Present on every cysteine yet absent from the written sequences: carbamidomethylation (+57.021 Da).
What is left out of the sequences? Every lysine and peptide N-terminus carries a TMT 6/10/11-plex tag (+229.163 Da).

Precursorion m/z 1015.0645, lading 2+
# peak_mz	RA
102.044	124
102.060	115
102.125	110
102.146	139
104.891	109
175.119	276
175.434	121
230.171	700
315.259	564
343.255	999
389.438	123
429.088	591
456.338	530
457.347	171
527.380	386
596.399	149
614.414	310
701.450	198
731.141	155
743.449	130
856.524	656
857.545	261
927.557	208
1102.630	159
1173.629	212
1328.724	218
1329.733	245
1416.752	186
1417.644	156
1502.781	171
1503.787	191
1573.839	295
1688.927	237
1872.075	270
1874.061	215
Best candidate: IIASSPEMDLPTVSALR - near certain, 99%
Mods: only the fixed ones; Chemical formula: C86[13C]4H154N21[15N]O28S; Monoisotopic mass: 2028.1128 Da; Precursor error: +0.8 ppm; Explained intensity: 63%; Bond coverage: 9 of 16; Protein's organism: Rattus norvegicus; Measured neutral mass: 2028.114 Da
Peak assignments:
- b1, 343.255
- intact tag, 230.171
- y8, 856.524
- a1, 315.259
- b2, 456.338
- b3, 527.380
- b4, 614.414
- y1, 175.119
- y12 iso1, 1329.733
- y12, 1328.724
- b9, 1173.629
- b7, 927.557
- b5, 701.450
- y14 iso1, 1503.787
- y14, 1502.781
- b4-18, 596.399
- y7, 743.449

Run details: Organism of origin: Rattus norvegicus. Conditions of this sample: strain: INS-1E; material: cell lysate; medium: Krebs-Ringer bicarbonate HEPES buffer; multiplexed conditions: high glucose 16.7 mM and low glucose 2.5 mM at 5, 30 and 60 min. The enzyme used for digestion was trypsin. The mass spectrometer used for acquisition was LTQ Orbitrap Elite.